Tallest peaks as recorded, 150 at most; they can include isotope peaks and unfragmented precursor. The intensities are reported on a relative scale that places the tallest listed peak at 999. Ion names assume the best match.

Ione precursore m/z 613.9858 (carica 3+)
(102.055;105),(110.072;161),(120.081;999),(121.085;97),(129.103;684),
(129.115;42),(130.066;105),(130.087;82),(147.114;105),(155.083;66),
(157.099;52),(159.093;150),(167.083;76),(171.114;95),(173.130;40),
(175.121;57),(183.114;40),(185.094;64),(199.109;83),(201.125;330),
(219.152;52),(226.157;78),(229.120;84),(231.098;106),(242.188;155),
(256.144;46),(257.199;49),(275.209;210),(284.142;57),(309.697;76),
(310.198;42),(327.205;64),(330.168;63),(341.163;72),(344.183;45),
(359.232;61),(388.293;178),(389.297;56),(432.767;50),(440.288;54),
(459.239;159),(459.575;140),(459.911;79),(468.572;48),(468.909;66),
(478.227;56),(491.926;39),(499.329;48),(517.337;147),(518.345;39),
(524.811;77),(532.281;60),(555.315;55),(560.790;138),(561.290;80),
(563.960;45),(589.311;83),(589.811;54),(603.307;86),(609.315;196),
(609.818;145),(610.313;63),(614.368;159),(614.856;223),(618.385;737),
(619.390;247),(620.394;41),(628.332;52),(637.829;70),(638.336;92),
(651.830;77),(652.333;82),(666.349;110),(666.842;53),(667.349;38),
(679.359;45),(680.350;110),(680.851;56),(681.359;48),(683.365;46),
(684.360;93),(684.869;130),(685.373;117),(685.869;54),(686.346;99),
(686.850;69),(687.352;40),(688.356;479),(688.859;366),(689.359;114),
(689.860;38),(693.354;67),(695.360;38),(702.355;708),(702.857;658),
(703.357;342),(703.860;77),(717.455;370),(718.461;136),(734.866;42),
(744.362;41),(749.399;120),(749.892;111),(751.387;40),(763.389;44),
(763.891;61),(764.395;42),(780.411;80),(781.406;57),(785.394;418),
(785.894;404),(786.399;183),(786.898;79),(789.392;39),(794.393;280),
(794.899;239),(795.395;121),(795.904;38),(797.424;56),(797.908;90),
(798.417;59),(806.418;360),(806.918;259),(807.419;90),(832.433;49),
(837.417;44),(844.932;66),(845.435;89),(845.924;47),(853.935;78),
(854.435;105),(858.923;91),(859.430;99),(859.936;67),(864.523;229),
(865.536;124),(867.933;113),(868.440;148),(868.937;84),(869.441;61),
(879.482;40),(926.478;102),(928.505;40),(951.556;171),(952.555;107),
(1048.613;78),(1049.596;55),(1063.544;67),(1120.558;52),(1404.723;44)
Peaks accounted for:
y1+ +R: 175.121
y5+: 683.365
y9++: 628.332
y10++ +L: 684.869
y11++ +E: 749.399
y12++ +N: 806.418
b2+ +DL: 229.120
y12-NH3++: 797.908
b7-H2O+: 854.435
a2+: 201.125
Imm-E: 102.055
Imm-H: 110.072
Imm-R: 129.115
Imm-W: 159.093
y10++ isotope: 685.373
y10++ 2nd isotope: 685.869
y12-NH3++ isotope: 798.417
y12++ isotope: 806.918
y12++ 2nd isotope: 807.419
First choice: DLNELMRVWENKHR
Chance of being right: 0.90
Bonds covered: 6 of 13; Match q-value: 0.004; From protein: Adenylyl-sulfate reductase (DEACI_0465, A0A8S0XAH9); Position in protein: 551-564; Taxon: Acididesulfobacillus acetoxydans
Probable co-eluting peptide: TPKLDELEHGPWPSFVTEIKK/4 at m/z 613.58, with y1+ 147.114, b2+ 199.109, y2+ 275.209, b3+ 327.205, y3+ 388.293, b4+ 440.288, y4+ 517.337, b5+ 555.315, y5+ 618.385, b6+ 684.360, y6+ 717.455, y7+ 864.523, y8+ 951.556, y9+ 1048.613, b9+ 1063.544

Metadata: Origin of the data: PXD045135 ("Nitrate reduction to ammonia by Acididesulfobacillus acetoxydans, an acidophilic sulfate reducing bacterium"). The sample was taken from Acididesulfobacillus acetoxydans. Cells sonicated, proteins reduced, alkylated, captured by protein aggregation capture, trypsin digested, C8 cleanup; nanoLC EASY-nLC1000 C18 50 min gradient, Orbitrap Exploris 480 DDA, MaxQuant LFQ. Recorded for this sample: strain: DSM 29876; material: cells; medium: anoxic basal medium with glycerol and yeast extract; time: mid-exponential phase; treatment: sulfate as electron acceptor (20 mM sulfate). Protease for the digest: trypsin. These are HCD spectra acquired on Orbitrap Exploris 480.